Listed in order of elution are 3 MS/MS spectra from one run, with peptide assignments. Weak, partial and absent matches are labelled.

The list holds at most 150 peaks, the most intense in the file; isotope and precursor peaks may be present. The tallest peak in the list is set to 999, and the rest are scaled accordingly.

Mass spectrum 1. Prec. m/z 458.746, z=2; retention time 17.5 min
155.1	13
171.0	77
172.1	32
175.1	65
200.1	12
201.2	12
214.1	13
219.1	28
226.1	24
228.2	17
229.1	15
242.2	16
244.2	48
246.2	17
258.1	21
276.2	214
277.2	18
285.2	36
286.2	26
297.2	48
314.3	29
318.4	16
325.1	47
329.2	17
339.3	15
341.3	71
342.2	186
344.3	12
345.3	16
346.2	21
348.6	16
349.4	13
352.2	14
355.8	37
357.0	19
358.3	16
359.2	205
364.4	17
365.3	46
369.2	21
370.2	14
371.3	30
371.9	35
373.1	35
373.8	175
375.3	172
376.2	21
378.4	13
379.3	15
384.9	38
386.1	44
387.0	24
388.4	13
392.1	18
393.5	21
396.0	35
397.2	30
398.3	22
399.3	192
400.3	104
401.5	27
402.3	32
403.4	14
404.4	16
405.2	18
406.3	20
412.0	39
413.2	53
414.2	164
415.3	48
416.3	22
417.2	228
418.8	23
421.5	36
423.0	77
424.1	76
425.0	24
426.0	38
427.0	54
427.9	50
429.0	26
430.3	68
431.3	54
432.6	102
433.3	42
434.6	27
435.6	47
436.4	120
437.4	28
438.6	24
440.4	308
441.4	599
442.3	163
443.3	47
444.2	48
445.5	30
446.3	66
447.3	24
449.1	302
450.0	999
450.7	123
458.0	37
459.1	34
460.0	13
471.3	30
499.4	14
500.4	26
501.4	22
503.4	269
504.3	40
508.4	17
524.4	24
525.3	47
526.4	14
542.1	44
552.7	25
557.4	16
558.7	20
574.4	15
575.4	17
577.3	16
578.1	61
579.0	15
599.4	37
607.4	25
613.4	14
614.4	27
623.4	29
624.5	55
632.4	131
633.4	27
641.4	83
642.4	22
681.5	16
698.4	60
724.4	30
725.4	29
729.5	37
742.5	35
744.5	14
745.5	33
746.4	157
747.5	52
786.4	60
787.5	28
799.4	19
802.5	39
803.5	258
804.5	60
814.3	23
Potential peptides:
- NGLEKAER [80%]
- another sequence or form [20%]
Annotation: prec-18^2+ at 450.0, y4 at 503.4, y3 at 375.3, b4 at 414.2, y5 at 632.4, y1 at 175.1, b4 iso1 at 415.3, y4 iso1 at 504.3, y7 at 802.5, b3 at 285.2, b7 at 742.5, y6 at 745.5, b7-18 at 724.4, y5 iso1 at 633.4, y3 iso1 at 376.2

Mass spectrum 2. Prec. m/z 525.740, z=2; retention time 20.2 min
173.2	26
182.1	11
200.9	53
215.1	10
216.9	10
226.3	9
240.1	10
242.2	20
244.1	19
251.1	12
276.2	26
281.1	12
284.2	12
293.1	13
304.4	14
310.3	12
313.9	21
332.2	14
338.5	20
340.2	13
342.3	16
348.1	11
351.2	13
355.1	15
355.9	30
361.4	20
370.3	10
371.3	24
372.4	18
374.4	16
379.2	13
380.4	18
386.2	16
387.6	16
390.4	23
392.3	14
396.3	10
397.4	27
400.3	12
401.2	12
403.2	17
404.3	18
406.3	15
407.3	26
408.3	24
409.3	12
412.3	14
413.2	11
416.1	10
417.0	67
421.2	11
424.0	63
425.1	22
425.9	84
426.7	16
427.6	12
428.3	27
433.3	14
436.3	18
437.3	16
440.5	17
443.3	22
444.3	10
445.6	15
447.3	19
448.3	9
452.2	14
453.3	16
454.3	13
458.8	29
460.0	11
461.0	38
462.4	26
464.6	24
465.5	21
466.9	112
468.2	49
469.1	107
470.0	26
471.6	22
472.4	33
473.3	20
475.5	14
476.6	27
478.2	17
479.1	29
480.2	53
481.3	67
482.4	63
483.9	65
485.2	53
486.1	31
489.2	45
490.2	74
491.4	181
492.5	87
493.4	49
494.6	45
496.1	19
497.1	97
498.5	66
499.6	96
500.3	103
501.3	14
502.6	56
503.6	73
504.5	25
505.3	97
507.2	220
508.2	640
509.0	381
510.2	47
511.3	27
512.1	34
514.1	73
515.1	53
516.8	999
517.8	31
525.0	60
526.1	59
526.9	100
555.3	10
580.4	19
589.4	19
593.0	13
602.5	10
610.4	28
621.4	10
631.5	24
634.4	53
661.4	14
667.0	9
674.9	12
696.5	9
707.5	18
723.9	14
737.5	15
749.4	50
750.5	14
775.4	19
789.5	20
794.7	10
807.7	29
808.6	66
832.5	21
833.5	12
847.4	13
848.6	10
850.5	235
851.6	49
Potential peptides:
- SLTDEDNTR [70%]
- another sequence or form [30%]
Annotation: prec-18^2+ at 516.8, y7 at 850.5, y4 at 505.3, y7^2+ at 425.9, y5 at 634.4, y6 at 749.4, y7 iso1 at 851.6, a2 at 173.2, y2 at 276.2, y3 at 390.4, y7-18 at 832.5, y6 iso1 at 750.5, y7-18 iso1 at 833.5

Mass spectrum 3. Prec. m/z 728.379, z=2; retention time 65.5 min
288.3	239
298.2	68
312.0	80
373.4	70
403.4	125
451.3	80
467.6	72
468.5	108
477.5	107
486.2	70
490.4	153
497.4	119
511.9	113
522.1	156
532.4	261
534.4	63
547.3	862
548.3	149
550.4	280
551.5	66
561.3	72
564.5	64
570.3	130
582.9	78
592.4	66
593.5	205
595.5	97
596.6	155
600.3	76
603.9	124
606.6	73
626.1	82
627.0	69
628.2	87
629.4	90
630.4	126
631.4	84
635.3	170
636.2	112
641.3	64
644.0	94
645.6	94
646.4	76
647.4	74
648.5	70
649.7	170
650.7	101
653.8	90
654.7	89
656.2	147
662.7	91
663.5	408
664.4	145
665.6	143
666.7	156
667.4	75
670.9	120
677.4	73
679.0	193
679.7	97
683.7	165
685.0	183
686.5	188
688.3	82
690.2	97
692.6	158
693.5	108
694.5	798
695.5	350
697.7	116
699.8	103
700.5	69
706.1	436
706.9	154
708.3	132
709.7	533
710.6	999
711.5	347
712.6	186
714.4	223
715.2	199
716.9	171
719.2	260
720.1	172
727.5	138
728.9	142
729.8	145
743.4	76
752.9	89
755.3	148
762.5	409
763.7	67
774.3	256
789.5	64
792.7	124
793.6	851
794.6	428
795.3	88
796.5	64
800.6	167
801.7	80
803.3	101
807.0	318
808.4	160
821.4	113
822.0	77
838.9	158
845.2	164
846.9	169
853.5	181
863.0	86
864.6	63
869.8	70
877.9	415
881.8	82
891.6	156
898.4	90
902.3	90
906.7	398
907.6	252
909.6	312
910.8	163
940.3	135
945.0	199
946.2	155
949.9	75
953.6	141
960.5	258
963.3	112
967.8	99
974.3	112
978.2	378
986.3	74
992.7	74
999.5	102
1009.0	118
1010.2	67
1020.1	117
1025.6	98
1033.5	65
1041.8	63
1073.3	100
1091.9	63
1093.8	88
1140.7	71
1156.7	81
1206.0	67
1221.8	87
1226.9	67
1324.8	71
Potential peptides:
- LSDYAIVFGSDIR [90%]
Calculated monoisotopic mass: 1454.7405 Da | Bond coverage: 6 of 12 | Organism: Butyrivibrio fibrisolvens
Annotation: y5 at 547.3, y7 at 793.6, y6 at 694.5, y7 iso1 at 794.6, b7 at 762.5, b6 at 663.5, y8 at 906.7, y6 iso1 at 695.5, b8 at 909.6, b5 at 550.4, b5-18 at 532.4, y8 iso1 at 907.6, a3 or y2 at 288.3, b8 iso1 at 910.8, b8-18 at 891.6, y4 at 490.4, y5 iso1 at 548.3, b6 iso1 at 664.4, y3 at 403.4, y6-17 at 677.4, y12-18 at 1324.8, b3-18 at 298.2, b7 iso1 at 763.7, b5 iso1 at 551.5

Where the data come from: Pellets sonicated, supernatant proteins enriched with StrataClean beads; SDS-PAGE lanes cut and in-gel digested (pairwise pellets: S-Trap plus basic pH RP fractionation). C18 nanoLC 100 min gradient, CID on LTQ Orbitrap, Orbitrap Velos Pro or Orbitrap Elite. Protease used: trypsin. Ions fragmented via CID. Low-resolution MS/MS; allow 0.5 m/z on fragment masses.